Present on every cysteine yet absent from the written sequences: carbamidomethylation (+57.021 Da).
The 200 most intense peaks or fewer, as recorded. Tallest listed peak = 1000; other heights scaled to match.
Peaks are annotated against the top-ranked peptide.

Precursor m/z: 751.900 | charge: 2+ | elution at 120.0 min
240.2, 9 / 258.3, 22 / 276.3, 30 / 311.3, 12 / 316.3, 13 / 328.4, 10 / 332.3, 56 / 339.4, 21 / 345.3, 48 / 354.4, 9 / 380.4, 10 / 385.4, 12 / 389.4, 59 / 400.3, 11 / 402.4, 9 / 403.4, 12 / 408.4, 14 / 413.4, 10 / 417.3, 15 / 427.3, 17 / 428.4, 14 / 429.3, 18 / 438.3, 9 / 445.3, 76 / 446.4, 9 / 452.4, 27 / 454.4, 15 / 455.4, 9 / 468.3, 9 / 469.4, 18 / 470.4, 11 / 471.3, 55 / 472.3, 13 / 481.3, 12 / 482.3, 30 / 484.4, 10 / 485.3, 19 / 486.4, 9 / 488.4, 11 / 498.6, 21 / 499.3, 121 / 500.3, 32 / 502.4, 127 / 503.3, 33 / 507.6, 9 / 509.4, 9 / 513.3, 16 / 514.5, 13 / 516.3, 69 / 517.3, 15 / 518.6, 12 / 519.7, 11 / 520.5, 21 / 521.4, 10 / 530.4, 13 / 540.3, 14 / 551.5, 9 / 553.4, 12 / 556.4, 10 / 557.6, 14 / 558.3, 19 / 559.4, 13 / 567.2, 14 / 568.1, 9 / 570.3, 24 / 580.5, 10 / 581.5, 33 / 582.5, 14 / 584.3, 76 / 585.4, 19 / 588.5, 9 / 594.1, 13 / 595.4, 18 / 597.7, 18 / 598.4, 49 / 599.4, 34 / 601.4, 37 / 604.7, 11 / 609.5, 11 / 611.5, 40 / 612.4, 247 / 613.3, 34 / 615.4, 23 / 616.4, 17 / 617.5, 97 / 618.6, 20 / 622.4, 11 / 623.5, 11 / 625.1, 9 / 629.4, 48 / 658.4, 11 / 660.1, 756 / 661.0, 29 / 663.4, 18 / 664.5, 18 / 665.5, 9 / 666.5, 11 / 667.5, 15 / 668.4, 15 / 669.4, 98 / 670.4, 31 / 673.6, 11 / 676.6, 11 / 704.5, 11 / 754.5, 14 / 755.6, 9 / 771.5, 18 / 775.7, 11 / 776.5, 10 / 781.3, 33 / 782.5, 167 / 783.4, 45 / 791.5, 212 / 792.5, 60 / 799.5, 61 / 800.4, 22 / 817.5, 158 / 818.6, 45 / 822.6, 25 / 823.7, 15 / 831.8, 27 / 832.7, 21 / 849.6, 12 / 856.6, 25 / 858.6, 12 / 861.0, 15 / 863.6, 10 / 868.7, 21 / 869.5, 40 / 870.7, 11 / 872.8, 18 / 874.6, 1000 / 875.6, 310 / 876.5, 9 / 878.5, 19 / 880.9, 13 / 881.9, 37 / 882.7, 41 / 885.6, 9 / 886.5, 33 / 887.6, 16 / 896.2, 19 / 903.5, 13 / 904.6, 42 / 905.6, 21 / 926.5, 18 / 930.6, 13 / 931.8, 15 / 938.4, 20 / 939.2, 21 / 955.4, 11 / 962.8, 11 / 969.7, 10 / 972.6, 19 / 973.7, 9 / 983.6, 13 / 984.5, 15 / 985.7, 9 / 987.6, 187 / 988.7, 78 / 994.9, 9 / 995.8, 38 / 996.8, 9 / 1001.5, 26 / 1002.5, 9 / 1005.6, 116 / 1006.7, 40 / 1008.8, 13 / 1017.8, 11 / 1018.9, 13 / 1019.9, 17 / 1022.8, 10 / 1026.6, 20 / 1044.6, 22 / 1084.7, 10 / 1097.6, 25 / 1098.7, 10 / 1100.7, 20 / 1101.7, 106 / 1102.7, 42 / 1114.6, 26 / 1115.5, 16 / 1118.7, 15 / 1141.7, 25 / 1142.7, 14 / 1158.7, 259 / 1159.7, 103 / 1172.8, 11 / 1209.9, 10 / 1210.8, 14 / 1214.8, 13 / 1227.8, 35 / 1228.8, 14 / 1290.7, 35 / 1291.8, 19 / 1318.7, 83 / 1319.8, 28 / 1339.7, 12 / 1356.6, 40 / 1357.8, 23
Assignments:
- y_2, 276.3
- b_3, 345.3
- y_3, 389.4
- b_5-NH3, 499.3
- b_5-NH3 iso1, 500.3
- y_4, 502.4
- y_4 iso1, 503.3
- b_5, 516.3
- b_5 iso1, 517.3
- a_6, 601.4
- b_6-NH3, 612.4
- b_6-NH3 iso1, 613.3
- y_5, 617.5
- y_5 iso1, 618.6
- b_6, 629.4
- y_12++, 660.1
- b_7-NH3, 669.4
- b_7-NH3 iso1, 670.4
- b_8-NH3, 782.5
- b_8-NH3 iso1, 783.4
- y_7, 817.5
- y_7 iso1, 818.6
- y_8-H2O, 856.6
- b_9-NH3, 869.5
- b_9-NH3 iso1, 870.7
- y_8, 874.6
- y_8 iso1, 875.6
- b_9, 886.5
- b_9 iso1, 887.6
- y_9, 987.6
- y_9 iso1, 988.7
- b_10, 1001.5
- b_10 iso1, 1002.5
- b_11-NH3, 1097.6
- b_11-NH3 iso1, 1098.7
- y_10, 1101.7
- y_10 iso1, 1102.7
- b_11, 1114.6
- b_11 iso1, 1115.5
- y_11-NH3, 1141.7
- y_11-NH3 iso1, 1142.7
- y_11, 1158.7
- y_11 iso1, 1159.7
- b_12, 1227.8
- b_12 iso1, 1228.8
- y_12, 1318.7
- y_12 iso1, 1319.8
Peptide call: ALCGNLGISDLLEK 0.99
Modified residues: only the fixed ones
Chemical formula: C64H111N17O22S
Calculated monoisotopic mass: 1501.7810 Da
Explained intensity: 61%
Cleavages seen: 10 of 13
Neutral mass: 1501.785 Da
Residues whose order the peaks leave open: A1-L2, I8-S9, E13-K14

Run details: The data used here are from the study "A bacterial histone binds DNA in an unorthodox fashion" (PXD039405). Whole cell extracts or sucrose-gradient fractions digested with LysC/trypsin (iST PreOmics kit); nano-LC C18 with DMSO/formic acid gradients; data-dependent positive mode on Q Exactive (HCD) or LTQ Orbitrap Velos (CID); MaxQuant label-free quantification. The sample: organism: Bdellovibrio bacteriovorus; material: cells; extract: sucrose gradient top fraction (soluble cytosolic proteins); method: LTQ Orbitrap Velos, CID, 120 min stepped gradient. Digestion: trypsin. Precursors were fragmented using CID. Fragments were measured at unit resolution, so match them within 0.5 m/z.